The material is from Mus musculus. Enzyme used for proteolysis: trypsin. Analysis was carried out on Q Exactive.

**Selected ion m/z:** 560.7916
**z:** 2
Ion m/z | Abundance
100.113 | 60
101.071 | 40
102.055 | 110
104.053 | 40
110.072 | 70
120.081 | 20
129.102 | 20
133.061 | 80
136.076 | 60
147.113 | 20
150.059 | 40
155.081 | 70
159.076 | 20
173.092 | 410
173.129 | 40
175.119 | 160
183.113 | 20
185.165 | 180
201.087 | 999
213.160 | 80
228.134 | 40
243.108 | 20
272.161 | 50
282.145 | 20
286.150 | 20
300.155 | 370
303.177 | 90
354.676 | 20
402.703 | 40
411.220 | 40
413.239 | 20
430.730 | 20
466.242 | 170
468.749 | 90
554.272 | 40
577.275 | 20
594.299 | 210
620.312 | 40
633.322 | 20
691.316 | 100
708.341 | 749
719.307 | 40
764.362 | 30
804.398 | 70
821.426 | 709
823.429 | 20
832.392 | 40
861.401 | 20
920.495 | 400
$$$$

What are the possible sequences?
AEVLNQYQR (very high, 99%)

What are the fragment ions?
  201.087 b2
  708.341 y5
  821.426 y6
  173.092 a2
  920.495 y7
  300.155 b3
  594.299 y4
  185.165 int VL-CO
  466.242 y3
  175.119 y1
  102.055 imm E
  691.316 y5-NH3
  303.177 y2
  213.160 int VL
  804.398 y6-NH3
  136.076 imm Y
  272.161 a3
  101.071 imm Q
  228.134 int LN
  402.703 y6-NH3^2
  411.220 y6^2
  243.108 int NQ
  282.145 b3-H2O
  286.150 y2-NH3
  354.676 y5^2
  413.239 b4
  577.275 y4-NH3

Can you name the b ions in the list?
b2, b3 and b4.